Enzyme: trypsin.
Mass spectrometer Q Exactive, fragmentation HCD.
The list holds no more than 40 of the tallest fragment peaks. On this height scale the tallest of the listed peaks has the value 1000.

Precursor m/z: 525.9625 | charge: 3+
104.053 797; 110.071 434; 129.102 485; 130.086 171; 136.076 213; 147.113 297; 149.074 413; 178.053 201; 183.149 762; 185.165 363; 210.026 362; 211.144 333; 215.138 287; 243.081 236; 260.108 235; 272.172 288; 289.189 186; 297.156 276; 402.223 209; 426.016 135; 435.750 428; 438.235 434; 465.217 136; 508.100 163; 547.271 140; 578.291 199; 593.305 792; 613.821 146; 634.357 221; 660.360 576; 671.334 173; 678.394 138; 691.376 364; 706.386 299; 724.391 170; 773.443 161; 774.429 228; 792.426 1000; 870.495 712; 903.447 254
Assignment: KPTEHLPILEEAAK
Certainty: very strong, 99%
Chemical formula: C71H118N18O22; Calculated mass: 1574.8668 Da; Explained intensity: 46%; Precursor neutral mass: 1574.866 Da; Order taken from the database: P2-H5
Ions assigned: 147.113 is y1 | 289.189 is y3 | 547.271 is y5 | 660.360 is y6 | 773.443 is y7 | 870.495 is y8 | 435.750 is y8^2 | 724.391 is y13^2 | 593.305 is b5 | 297.156 is b5^2 | 706.386 is b6 | 402.223 is b7^2 | 129.102 is y1-H2O | 130.086 is y1-NH3 | 438.235 is b4-H2O | 678.394 is a6 | 578.291 is PTEHL internal | 110.071 is imm H